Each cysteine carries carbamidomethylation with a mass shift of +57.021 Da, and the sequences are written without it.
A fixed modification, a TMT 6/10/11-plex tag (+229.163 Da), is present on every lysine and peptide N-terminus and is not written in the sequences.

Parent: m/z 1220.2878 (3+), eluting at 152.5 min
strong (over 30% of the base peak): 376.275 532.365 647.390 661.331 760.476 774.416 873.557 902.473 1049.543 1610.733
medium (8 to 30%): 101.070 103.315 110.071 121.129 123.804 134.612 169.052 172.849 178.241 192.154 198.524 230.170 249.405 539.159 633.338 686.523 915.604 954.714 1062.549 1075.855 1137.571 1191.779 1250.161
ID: GMGWIQFSSEEELQNALQQENHIIDGVK
Confidence in the match: probable
PTMs: only the fixed ones
Formula: C155[13C]8H254N40[15N]2O51S
Matched intensity: 70%
Taxon: Felis catus
Fragment ions: [(101.070, "imm. Q"), (110.071, "imm. H"), (230.170, "whole tag"), (376.275, "y1"), (532.365, "y3"), (633.338, "a4"), (647.390, "y4"), (661.331, "b4"), (760.476, "y5"), (774.416, "b5"), (873.557, "y6"), (902.473, "b6"), (1049.543, "b7"), (1610.733, "b12")]

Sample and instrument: Derived from Felis catus. The sample: material: kidney cortex. Proteolytic enzyme: trypsin. Measured on Orbitrap Fusion Lumos.